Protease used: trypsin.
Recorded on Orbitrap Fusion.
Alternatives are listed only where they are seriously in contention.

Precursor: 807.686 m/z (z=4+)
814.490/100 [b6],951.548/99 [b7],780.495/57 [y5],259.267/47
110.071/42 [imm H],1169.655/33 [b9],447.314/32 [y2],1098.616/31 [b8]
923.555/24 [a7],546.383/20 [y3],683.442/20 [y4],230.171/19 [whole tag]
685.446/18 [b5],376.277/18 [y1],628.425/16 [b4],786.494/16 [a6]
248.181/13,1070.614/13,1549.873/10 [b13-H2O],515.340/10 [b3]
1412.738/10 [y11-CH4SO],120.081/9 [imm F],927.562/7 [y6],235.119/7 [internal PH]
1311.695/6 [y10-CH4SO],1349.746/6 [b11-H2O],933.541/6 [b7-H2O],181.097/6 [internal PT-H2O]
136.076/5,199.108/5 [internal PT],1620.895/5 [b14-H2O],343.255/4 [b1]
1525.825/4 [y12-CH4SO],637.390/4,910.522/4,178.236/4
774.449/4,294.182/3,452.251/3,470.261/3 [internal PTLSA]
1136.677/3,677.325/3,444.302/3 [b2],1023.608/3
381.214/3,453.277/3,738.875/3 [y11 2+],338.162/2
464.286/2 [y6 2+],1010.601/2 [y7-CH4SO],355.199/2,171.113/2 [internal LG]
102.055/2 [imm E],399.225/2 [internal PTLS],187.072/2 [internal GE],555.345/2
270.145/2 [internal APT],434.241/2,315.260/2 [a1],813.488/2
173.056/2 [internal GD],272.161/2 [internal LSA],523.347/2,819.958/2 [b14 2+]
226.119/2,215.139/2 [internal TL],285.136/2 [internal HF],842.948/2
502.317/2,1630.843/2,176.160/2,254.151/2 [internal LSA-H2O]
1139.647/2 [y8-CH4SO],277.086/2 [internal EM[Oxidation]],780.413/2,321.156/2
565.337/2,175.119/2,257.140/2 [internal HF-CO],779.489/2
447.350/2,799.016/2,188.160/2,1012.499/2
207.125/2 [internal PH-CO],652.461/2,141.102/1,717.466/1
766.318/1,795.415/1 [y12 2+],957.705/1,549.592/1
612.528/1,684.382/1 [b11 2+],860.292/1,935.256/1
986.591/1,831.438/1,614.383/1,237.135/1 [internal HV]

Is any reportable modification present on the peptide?
Yes; a TMT 6/10/11-plex tag on the N-terminus, oxidation on M20 and a TMT 6/10/11-plex tag on K26.

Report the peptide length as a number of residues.
Residue count: 26.

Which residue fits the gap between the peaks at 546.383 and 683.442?
With a residue mass of 137.059, histidine (H) matches the gap of 137.059.

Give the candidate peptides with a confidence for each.
[TMT6plex]-LTALGEHFAPTLSALTGDEM[Oxidation]FPHVAK[TMT6plex] (confidence 99%)

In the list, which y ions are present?
y1, y2, y3, y4, y5, y6, y11 and y12.

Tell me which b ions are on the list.
b1, b2, b3, b4, b5, b6, b7, b8, b9, b11 and b14.

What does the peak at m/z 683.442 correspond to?
The ion y4 accounts for m/z 683.442: the last 4 residues (HVAK), charge 1+.

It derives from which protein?
UPF0637 protein YktB (yktB, Q45498), residues 34 to 59.